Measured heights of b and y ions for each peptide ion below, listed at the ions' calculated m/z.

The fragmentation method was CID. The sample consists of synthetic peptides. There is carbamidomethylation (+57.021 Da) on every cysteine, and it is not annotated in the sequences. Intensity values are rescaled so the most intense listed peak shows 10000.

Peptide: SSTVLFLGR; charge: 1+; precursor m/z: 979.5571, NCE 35
345.224 [1296](y3) 375.187 [1852](b4) 488.271 [7407](b5)
492.293 [6479](y4) 605.377 [8335](y5) 635.340 [4443](b6)
704.445 [10000](y6) 748.424 [3333](b7) 805.445 [8521](b8)
892.525 [4443](y8)

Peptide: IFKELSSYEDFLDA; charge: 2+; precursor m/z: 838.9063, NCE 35
261.160 [200](b2) 318.166 [400](y3) 389.255 [200](b3)
465.234 [400](y4) 518.297 [800](b4) 580.261 [600](y5)
606.793 [400](b10²⁺) 631.381 [2800](b5) 680.327 [800](b11²⁺)
708.830 [200](y12²⁺) 709.304 [1300](y6) 718.413 [2700](b6)
736.869 [2000](b12²⁺) 782.364 [600](y13²⁺) 794.383 [10000](b13²⁺)
805.445 [1700](b7) 872.367 [1100](y7) 959.399 [1100](y8)
968.509 [2100](b8) 1046.431 [2000](y9) 1097.551 [1899](b9)
1159.515 [400](y10) 1212.578 [1899](b10) 1288.558 [500](y11)
1359.647 [2200](b11) 1416.653 [700](y12) 1472.731 [1100](b12)

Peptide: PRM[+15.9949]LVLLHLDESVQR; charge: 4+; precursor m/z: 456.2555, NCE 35
175.119 [300](y1) 201.102 [400](b3²⁺) 245.143 [200](y4²⁺)
254.161 [400](b2) 257.644 [1400](b4²⁺) 303.178 [4099](y2)
307.178 [2900](b5²⁺) 326.197 [400](b8³⁺) 363.720 [1400](b6²⁺)
401.197 [500](b3) 402.246 [3501](y3) 403.891 [500](y10³⁺)
420.262 [200](b7²⁺) 423.719 [600](y7²⁺) 436.914 [100](y11³⁺)
445.248 [1000](b11³⁺) 474.259 [500](b12³⁺) 474.609 [1000](y12³⁺)
488.792 [1000](b8²⁺) 489.278 [2100](y4) 492.249 [2600](y8²⁺)
514.281 [2400](b4) 523.620 [400](y13³⁺) 545.334 [200](b9²⁺)
548.791 [1700](y9²⁺) 549.968 [1400](b14³⁺) 575.654 [500](y14³⁺)
602.847 [700](b10²⁺) 605.333 [10000](y10²⁺) 613.349 [900](b5)
618.321 [1000](y5) 654.867 [1100](y11²⁺) 667.368 [3201](b11²⁺)
711.409 [4199](y12²⁺) 726.433 [200](b6) 733.348 [1000](y6)
760.419 [200](b13²⁺) 839.517 [300](b7) 846.432 [600](y7)
983.490 [100](y8)

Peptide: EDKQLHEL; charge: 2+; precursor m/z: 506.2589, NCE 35
261.145 [1666](y2) 384.224 [6665](y6²⁺) 398.203 [5000](y3)
440.712 [10000](b7²⁺) 441.738 [6665](y7²⁺) 639.346 [3333](y5)
751.373 [3333](b6)